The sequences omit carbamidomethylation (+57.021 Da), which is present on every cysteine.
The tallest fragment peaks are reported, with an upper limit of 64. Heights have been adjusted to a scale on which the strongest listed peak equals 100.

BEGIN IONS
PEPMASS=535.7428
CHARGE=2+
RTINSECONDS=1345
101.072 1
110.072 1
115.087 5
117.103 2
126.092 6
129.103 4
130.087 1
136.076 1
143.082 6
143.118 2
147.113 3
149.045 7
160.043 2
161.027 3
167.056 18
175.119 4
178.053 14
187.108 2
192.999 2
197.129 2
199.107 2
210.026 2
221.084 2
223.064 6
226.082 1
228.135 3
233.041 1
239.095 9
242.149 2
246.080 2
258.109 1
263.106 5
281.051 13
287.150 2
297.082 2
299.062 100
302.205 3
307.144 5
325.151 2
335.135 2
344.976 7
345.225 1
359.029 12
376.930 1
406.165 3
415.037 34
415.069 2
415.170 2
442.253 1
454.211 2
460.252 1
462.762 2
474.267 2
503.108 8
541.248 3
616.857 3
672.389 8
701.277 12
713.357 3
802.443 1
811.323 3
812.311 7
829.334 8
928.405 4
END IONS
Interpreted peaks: 147.113 y_1, 307.144 y_2, 454.211 y_3, 541.248 y_4, 701.277 y_5, 829.334 y_6, 415.170 y_6++, 928.405 y_7, 143.082 b_2, 242.149 b_3, 129.103 y_1-H2O, 130.087 y_1-NH3, 811.323 y_6-H2O, 812.311 y_6-NH3, 406.165 y_6-H2O++, 115.087 a_2, 101.072 Imm-Q
Call: AAVQCSFCK
Reliability: confident
PTMs: only the fixed ones
Elemental formula: C44H71N13O14S2
Precursor error: +2.4 ppm
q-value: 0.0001
From protein: Zinc finger protein 516 (ZNF516, Q92618)
Position in protein: 172-180
Taxon: Homo sapiens
Precursor neutral mass: 1069.471 Da

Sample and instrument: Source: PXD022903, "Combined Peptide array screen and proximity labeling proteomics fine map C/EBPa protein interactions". Sampled organism(s): Homo sapiens. Sample details: strain: NB4; material: cells; extract: neutravidin pulldown of biotinylated proteins; method: BioID, label-free DDA, Q Exactive HF-X. Digestion was done with trypsin. The data were collected using HCD fragmentation.